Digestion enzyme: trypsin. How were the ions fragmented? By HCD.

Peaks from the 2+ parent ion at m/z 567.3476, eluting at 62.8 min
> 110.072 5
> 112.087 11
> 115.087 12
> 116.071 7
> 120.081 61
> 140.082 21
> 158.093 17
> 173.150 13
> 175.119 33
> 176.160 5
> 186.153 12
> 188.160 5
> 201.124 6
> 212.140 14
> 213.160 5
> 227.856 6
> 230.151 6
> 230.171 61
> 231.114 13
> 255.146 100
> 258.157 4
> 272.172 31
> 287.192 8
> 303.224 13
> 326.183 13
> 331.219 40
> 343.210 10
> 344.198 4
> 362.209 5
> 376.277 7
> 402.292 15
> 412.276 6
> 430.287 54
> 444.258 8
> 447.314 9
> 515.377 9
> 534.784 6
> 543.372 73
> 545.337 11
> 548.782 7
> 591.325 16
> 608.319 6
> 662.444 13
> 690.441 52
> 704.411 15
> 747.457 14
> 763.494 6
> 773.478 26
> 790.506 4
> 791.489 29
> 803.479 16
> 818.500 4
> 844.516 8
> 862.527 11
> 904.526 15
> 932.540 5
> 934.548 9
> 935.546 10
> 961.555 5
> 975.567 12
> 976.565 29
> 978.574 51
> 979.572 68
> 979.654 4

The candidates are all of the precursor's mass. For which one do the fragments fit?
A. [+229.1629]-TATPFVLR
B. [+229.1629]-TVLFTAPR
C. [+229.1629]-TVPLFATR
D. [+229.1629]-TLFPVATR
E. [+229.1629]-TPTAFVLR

Candidate B, [+229.1629]-TVLFTAPR. How many b and y ions match? 3 for A, 13 for B, 5 for C, 3 for D and 3 for E.

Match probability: 0.99
Peaks accounted for: y1 at 175.119; y2 at 272.172; y3 at 343.210; y4 at 444.258; y5 at 591.325; y6 at 704.411; y7 at 803.479; b1 at 331.219; b2 at 430.287; b3 at 543.372; b4 at 690.441; b5 at 791.489; b6 at 862.527; y1-NH3 at 158.093; y2-NH3 at 255.146; y3-NH3 at 326.183; y6-NH3++ at 344.198; b2-H2O at 412.276; b5-H2O at 773.478; b6-H2O at 844.516; a1 at 303.224; a2 at 402.292; a3 at 515.377; a4 at 662.444; a5 at 763.494; int(VL) at 213.160; int(LFT) at 362.209; immonium R-NH3 at 112.087; immonium F at 120.081; whole tag at 230.171